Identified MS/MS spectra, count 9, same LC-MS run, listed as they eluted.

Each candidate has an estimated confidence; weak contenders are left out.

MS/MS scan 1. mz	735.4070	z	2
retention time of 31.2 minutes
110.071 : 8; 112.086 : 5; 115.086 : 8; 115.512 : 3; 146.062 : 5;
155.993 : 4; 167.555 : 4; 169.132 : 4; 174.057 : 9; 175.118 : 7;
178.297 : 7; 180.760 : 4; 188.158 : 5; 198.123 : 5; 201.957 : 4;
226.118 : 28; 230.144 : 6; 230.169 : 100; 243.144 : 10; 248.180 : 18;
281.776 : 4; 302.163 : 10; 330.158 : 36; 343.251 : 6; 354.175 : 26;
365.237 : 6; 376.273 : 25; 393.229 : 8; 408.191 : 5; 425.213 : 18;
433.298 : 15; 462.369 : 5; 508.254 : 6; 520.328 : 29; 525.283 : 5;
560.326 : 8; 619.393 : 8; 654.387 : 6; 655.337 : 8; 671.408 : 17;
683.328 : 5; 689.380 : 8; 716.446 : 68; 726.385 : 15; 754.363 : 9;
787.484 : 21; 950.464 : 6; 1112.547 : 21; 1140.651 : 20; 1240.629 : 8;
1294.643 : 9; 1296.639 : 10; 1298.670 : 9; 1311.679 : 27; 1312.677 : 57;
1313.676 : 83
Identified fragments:
y1 +K(tmt): 376.273
y2 +G: 433.298
y3 +S: 520.328
y4 +V: 619.393
y5 +P: 716.446
y6 +A: 787.484
y9 +PQQ: 1140.651
b1 +(ac)-M: 174.057
b2 +R: 330.158
b5 +PQQ: 683.328
b6 +A: 754.363
a1: 146.062
a2: 302.163
internal PQQ: 354.175
internal PQQA: 425.213
R-NH3 immonium: 112.086
intact tag: 230.169
Assignment: (ac)-MRPQQAPVSGK(tmt)
Est. probability: 99%
Not ruled out: -
Order taken from the database: P3-Q5

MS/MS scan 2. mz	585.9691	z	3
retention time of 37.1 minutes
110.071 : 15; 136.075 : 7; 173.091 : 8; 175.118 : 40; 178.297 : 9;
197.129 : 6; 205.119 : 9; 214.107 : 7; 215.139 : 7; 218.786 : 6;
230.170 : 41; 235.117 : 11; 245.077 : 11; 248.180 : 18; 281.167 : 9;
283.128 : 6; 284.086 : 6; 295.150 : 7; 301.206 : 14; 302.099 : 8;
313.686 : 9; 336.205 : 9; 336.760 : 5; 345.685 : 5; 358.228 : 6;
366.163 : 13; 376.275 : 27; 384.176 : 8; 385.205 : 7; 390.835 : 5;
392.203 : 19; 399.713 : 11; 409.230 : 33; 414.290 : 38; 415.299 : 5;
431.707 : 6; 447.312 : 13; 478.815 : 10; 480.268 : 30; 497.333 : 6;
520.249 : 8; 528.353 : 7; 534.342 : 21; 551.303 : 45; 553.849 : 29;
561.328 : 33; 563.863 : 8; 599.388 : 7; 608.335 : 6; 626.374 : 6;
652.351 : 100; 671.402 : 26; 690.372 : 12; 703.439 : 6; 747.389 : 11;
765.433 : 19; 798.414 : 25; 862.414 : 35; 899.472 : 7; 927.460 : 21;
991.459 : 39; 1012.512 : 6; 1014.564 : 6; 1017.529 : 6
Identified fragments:
y1 +R: 175.118
y3 +PH: 409.230
y3 2+: 205.119
y4 +A: 480.268
y5 +A: 551.303
y6 +T: 652.351
y7 +I: 765.433
b1 +(tmt)-A: 301.206
b2 +L: 414.290
b3 +M(ox): 561.328
b4 +E: 690.372
b5 +G: 747.389
b6 +D: 862.414
b7 +E: 991.459
y2-NH3: 295.150
y3-NH3: 392.203
b4-CH4SO: 626.374
b6-CH4SO: 798.414
b7-CH4SO: 927.460
internal TA: 173.091
internal IT-H2O: 197.129
internal IT: 215.139
internal PH: 235.117
internal DE: 245.077
internal EGD-H2O: 284.086
internal EGD: 302.099
H immonium: 110.071
intact tag: 230.170
Assignment: (tmt)-ALM(ox)EGDEITAAPHR
Est. probability: 99%
Not ruled out: -
Order taken from the database: P12-H13

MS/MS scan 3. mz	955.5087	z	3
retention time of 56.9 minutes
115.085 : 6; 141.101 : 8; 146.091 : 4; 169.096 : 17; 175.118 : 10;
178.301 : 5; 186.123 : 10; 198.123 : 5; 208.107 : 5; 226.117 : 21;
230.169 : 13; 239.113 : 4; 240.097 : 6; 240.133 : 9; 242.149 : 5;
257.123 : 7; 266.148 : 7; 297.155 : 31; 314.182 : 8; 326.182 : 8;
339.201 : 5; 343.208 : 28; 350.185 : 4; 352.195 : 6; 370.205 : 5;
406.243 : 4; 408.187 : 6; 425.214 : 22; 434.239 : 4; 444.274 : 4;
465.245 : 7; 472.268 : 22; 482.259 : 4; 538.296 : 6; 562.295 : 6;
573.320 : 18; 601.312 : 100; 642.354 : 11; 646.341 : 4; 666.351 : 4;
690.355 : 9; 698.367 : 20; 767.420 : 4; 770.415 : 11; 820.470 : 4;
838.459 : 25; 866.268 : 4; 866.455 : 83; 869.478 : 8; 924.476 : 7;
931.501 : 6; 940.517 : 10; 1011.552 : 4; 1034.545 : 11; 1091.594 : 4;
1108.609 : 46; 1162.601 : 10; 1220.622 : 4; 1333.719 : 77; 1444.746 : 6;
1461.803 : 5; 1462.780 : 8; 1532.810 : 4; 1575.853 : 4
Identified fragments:
y1 +R: 175.118
y3 +PA: 343.208
y6 +GLE: 642.354
y7 +Q: 770.415
y8 +V: 869.478
y9 +A: 940.517
y10 +A: 1011.552
y11 +P: 1108.609
y13 +PQ: 1333.719
b2 +(tmt)-NQ: 472.268
b3 +E: 601.312
b4 +P: 698.367
b6 +PA: 866.455
b8 +PA: 1034.545
b9 +Q: 1162.601
y3-NH3: 326.182
y11-NH3: 1091.594
y14-NH3: 1444.746
a2: 444.274
a3: 573.320
a6: 838.459
internal PA-CO: 141.101
internal PA: 169.096
internal QP-CO: 198.123
internal QP: 226.117
internal APA: 240.133
internal QL: 242.149
internal QQ: 257.123
internal PPA: 266.148
internal PAQ: 297.155
internal LQP: 339.201
internal QQL: 370.205
internal PAQQ: 425.214
internal PPAPA: 434.239
internal PAPAQ: 465.245
internal PAQQL: 538.296
internal PPAPAQ: 562.295
internal PAQQLQ: 666.351
intact tag: 230.169
Assignment: (tmt)-NQEPPAPAQQLQPQPAAVQGLEPAR
Est. probability: 99%
Not ruled out: -
Order taken from the database: N1-Q2, P5-A6, P7-A8, Q10-Q12, P13-Q14, G20-E22, P23-A24

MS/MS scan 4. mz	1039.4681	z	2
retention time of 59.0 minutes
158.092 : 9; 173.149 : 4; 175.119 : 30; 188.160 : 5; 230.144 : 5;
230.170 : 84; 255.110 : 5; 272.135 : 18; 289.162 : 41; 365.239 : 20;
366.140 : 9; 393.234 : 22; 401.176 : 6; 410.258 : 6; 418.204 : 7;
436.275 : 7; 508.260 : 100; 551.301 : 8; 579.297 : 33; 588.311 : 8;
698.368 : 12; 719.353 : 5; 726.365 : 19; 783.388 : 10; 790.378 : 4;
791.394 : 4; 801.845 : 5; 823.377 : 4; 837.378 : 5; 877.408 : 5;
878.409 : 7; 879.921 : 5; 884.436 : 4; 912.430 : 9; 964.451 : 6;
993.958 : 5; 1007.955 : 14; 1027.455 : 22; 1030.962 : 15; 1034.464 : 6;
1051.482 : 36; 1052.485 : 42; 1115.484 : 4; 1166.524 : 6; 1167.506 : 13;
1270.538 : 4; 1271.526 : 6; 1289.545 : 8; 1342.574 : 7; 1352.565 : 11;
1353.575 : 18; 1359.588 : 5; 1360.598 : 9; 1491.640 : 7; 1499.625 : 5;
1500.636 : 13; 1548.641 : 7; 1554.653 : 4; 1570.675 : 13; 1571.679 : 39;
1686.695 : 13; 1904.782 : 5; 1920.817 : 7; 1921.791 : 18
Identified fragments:
y1 +R: 175.119
y2 +N: 289.162
y3 +E: 418.204
y5 +GI: 588.311
y6 +M: 719.353
y9 +SSA: 964.451
y10 +S: 1051.482
y13 +GED: 1352.565
y15 +AF: 1570.675
b1 +(tmt)-Y: 393.234
b2 +D: 508.260
b3 +A: 579.297
b4 +F: 726.365
b5 +G: 783.388
b6 +E: 912.430
b7 +D: 1027.455
b11: 1359.588
y1-NH3: 158.092
y2-NH3: 272.135
y3-NH3: 401.176
y10-NH3: 1034.464
b10-H2O: 1270.538
a1: 365.239
a3: 551.301
a4: 698.368
a6: 884.436
p-NH3 2+: 1030.962
intact tag: 230.170
y10 isotope: 1052.485
y13 isotope: 1353.575
Assignment: (tmt)-YDAFGEDSSSAMGIENR
Est. probability: 99%
Not ruled out: -
Order taken from the database: S9-A11, G13-I14

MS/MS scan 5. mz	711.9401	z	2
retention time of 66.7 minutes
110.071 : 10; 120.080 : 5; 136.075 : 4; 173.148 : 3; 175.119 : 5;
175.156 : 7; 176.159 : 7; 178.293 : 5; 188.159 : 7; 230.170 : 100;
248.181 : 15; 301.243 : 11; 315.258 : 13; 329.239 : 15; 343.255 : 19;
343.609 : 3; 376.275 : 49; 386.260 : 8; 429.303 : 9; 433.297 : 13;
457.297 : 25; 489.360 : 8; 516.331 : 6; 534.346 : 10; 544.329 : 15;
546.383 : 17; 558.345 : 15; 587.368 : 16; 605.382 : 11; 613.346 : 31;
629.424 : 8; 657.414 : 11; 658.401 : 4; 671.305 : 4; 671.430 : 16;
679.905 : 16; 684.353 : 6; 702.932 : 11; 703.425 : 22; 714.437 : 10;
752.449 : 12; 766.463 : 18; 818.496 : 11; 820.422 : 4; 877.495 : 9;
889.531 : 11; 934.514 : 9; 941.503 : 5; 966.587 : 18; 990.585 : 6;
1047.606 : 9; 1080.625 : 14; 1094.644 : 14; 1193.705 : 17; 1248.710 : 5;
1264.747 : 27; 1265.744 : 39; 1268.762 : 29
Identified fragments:
y1 +K(tmt): 376.275
y2 +I: 489.360
y3 +G: 546.383
y5 +GY: 766.463
y7 +SL: 966.587
y8 +N: 1080.625
b1 +(tmt)-L: 343.255
b2 +N: 457.297
b3 +S: 544.329
b4 +L: 657.414
b5 +G: 714.437
b6 +Y: 877.495
b7 +G: 934.514
b8 +I: 1047.606
a1: 315.258
a2: 429.303
a3: 516.331
p-H2O 2+: 702.932
p-NH3 2+: 703.425
Y immonium: 136.075
intact tag: 230.170
Assignment: (tmt)-LNSLGYGIK(tmt)
Est. probability: 99%
Not ruled out: -
Order taken from the database: none

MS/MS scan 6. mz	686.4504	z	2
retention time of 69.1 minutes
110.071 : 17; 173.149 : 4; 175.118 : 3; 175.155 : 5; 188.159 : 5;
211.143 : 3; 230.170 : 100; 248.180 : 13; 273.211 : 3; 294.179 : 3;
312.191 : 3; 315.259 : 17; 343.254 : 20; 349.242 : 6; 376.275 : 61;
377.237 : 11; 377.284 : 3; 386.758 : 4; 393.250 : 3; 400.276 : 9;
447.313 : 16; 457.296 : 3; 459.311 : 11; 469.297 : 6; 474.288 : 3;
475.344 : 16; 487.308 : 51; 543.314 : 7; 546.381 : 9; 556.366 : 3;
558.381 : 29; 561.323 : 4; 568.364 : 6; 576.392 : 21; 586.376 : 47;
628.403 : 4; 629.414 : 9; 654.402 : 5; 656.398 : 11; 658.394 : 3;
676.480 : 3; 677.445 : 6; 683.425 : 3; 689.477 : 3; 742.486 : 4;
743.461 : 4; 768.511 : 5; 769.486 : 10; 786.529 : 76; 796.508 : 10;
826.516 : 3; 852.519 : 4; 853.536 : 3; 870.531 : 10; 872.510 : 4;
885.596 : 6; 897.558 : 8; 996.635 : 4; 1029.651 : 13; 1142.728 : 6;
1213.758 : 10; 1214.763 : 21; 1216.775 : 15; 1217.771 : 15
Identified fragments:
y1 +K(tmt): 376.275
y2 +V: 475.344
y3 +T: 576.392
y4 +L: 689.477
y5 +P: 786.529
y6 +V: 885.596
y8 +GS: 1029.651
b1 +(tmt)-L: 343.254
b2 +G: 400.276
b3 +S: 487.308
b4 +V: 586.376
b5 +P: 683.425
b6 +L: 796.508
b7 +T: 897.558
b8 +V: 996.635
y3-H2O: 558.381
y5-H2O: 768.511
b3-H2O: 469.297
b4-H2O: 568.364
a1: 315.259
a3: 459.311
p-H2O 2+: 677.445
internal PL: 211.143
internal PLT-H2O: 294.179
internal PLT: 312.191
intact tag: 230.170
Assignment: (tmt)-LGSVPLTVK(tmt)
Est. probability: 99%
Not ruled out: -
Order taken from the database: none

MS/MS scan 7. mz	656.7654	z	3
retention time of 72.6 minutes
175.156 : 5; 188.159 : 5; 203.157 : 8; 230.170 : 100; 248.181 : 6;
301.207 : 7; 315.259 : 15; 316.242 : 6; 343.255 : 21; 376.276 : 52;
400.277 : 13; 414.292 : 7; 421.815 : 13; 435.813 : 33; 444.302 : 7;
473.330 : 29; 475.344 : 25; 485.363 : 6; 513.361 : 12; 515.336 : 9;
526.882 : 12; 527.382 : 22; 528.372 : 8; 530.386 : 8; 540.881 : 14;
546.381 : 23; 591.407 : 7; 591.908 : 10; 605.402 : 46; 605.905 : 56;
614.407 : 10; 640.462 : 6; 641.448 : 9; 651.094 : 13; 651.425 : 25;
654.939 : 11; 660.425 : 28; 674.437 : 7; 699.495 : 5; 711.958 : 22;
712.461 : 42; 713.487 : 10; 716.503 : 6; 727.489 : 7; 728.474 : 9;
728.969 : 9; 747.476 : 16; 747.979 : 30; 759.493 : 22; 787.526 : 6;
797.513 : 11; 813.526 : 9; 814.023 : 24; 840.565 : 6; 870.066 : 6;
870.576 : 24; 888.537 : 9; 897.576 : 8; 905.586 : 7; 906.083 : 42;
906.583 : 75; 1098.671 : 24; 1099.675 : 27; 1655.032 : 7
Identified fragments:
y1 +K(tmt): 376.276
y2 +V: 475.344
y3 +A: 546.381
y4 +N: 660.425
y5 +V: 759.493
y6 +E: 888.537
y8 +PL: 1098.671
y9 2+ +K(tmt): 728.474
y11 2+ +GL: 813.526
b1 +(tmt)-L: 343.255
b2 +G: 400.277
b3 +L: 513.361
b4 2+ +K(tmt): 435.813
b6 2+ +PL: 540.881
b7 2+ +E: 605.402
b8 2+ +V: 654.939
b9 2+ +N: 711.958
b10 2+ +A: 747.476
y3-H2O: 528.372
a1: 315.259
a3: 485.363
p-NH3 3+: 651.094
intact tag: 230.170
b7 2+ isotope: 605.905
p-NH3 3+ isotope: 651.425
y9 2+ isotope: 728.969
y8 isotope: 1099.675
Assignment: (tmt)-LGLK(tmt)PLEVNAVK(tmt)
Est. probability: 99%
Not ruled out: -
Order taken from the database: P5-L6

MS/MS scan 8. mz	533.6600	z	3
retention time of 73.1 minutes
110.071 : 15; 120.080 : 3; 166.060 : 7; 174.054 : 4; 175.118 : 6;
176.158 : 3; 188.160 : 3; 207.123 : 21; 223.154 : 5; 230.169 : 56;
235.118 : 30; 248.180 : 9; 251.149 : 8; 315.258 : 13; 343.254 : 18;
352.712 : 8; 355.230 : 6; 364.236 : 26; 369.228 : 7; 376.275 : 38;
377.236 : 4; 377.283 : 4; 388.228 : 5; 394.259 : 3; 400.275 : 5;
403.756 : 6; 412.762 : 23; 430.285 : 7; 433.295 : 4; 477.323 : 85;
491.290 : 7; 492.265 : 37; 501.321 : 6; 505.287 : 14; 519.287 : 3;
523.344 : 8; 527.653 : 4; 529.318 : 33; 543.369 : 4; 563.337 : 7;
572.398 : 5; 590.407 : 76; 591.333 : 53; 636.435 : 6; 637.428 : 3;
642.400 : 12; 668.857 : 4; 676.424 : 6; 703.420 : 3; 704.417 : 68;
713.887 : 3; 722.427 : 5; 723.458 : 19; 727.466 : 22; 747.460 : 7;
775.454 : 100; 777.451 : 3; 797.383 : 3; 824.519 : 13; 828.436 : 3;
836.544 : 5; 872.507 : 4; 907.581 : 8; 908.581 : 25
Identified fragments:
y1 +K(tmt): 376.275
y2 +T: 477.323
y3 +L: 590.407
y4 +H: 727.466
y4 2+: 364.236
y5 +P: 824.519
y5 2+: 412.762
b1 +(tmt)-F: 377.236
b2 +D: 492.265
b3 +V: 591.333
b4 +L: 704.417
b5 +A: 775.454
b6 +P: 872.507
b7 2+ +H: 505.287
y3-H2O: 572.398
y4-H2O 2+: 355.230
y5-H2O 2+: 403.756
a3: 563.337
a4: 676.424
a5: 747.460
p-H2O 3+: 527.653
internal PH-CO: 207.123
internal HL-CO: 223.154
internal PH: 235.118
internal HL: 251.149
H immonium: 110.071
F immonium: 120.080
intact tag: 230.169
Assignment: (tmt)-FDVLAPHLTK(tmt)
Est. probability: 99%
Not ruled out: -
Order taken from the database: none

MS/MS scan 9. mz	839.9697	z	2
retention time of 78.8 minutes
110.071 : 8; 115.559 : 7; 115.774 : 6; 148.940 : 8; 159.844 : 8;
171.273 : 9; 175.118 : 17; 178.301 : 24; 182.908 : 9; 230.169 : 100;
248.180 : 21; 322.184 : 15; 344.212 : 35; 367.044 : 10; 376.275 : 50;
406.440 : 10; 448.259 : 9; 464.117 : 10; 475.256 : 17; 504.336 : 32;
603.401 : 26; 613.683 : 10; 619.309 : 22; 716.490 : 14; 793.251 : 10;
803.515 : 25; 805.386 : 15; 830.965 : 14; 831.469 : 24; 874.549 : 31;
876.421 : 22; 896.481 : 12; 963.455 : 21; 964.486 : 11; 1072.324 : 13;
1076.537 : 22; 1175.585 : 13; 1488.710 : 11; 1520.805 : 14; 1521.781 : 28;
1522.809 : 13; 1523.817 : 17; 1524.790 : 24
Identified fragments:
y1 +K(tmt): 376.275
y2 +Q: 504.336
y3 +V: 603.401
y4 +L: 716.490
y5 +S: 803.515
y6 +A: 874.549
b1 +(tmt)-N: 344.212
b2 +M: 475.256
b4 +GS: 619.309
b5 +W: 805.386
b6 +A: 876.421
b7 +S: 963.455
b8 +L: 1076.537
p-H2O 2+: 830.965
intact tag: 230.169
p-H2O 2+ isotope: 831.469
Assignment: (tmt)-NMGSWASLVQK(tmt)
Est. probability: 99%
Not ruled out: -
Order taken from the database: G3-S4

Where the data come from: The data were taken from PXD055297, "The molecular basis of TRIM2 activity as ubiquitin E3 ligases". Organisms in this study: Homo sapiens and Mus musculus. Sample conditions: method: TMT isobaric labelling, high pH reversed-phase fractionation, nanoLC-MS/MS DDA; fraction: fraction 7. The enzyme used for digestion was trypsin. The spectra were recorded with HCD fragmentation.